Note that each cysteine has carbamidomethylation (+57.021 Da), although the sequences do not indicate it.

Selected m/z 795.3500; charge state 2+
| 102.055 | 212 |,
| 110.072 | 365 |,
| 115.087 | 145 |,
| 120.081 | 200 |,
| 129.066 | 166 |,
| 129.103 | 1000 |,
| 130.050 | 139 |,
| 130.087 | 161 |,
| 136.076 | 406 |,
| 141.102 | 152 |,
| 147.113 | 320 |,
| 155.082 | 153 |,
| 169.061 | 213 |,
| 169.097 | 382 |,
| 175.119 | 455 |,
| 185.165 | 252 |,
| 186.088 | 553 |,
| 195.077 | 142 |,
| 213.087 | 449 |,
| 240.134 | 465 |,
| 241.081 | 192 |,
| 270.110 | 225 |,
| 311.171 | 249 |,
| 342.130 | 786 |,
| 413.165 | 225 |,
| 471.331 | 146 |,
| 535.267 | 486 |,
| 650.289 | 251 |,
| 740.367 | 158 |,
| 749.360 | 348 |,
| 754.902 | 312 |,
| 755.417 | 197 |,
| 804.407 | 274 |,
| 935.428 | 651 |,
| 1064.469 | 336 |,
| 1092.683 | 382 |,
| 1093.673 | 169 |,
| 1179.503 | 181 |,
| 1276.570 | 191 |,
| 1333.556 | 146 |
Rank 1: GQAGPDEGEVDSCLR
Confidence: confident
Other contenders: none close
Elemental formula: C62H100N20O27S
Theoretical neutral mass: 1588.6787 Da
Precursor mass error: +4.2 ppm
Cleavages seen: 9 of 14
Order not fixed by the main ion series: G1-Q2, G4-P5, G8-E9, S12-L14
Peak labels: imm E 102.055; b(2)-NH3 169.061; y(1) 175.119; b(2) 186.088; internal GPD 270.110; internal PDE 342.130; y(4) 535.267; y(5) 650.289; y(6) 749.360; y(8) 935.428; y(9) 1064.469; y(10) 1179.503; y(12) 1333.556

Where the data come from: Species sampled: Homo sapiens. Experimental condition: material: peripheral blood mononuclear cells; treatment: inflammatory stimulation; extract: nuclear proteins; method: Q Exactive LC-MS/MS. MS/MS fragmentation: HCD.